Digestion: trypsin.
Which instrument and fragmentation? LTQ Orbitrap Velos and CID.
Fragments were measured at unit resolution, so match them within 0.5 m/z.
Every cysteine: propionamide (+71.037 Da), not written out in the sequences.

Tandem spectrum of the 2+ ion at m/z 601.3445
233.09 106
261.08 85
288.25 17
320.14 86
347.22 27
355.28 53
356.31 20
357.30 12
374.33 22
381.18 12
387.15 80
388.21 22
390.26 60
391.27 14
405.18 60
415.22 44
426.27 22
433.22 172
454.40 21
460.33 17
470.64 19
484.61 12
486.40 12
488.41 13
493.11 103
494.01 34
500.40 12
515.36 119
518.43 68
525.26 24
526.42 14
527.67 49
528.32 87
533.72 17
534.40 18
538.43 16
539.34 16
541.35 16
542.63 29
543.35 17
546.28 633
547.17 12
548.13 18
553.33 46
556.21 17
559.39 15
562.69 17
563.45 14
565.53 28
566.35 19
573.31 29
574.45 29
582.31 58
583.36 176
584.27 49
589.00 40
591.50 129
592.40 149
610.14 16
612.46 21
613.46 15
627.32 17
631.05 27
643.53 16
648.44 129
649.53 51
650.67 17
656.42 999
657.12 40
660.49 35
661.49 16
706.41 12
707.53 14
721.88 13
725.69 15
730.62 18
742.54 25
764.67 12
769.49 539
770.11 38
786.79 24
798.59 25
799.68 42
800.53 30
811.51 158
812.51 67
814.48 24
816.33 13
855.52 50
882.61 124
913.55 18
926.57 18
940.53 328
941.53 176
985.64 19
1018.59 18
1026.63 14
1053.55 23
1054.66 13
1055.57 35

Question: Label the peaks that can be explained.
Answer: b3 at 320.14; y3 at 347.22; a4 at 405.18; b4-H2O at 415.22; b4 at 433.22; y9 2+ at 515.36; b5-H2O at 528.32; b5 at 546.28; b5 iso1 at 547.17; precursor-H2O 2+ at 592.40; y6 at 656.42; b7 at 742.54; y7 at 769.49; b8 at 855.52; y8 at 882.61; b10 at 1055.57

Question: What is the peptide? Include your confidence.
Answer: GDFLLPVIAEK
Confidence: very strong, 99%

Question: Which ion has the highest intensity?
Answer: m/z 656.42 is due to y6, that is, the last 6 residues (PVIAEK), charge 1+.

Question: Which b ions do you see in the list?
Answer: b3, b4, b5, b7, b8 and b10.

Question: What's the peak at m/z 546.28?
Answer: The peak at m/z 546.28 belongs to b5, i.e. the first 5 residues (GDFLL), charge 1+.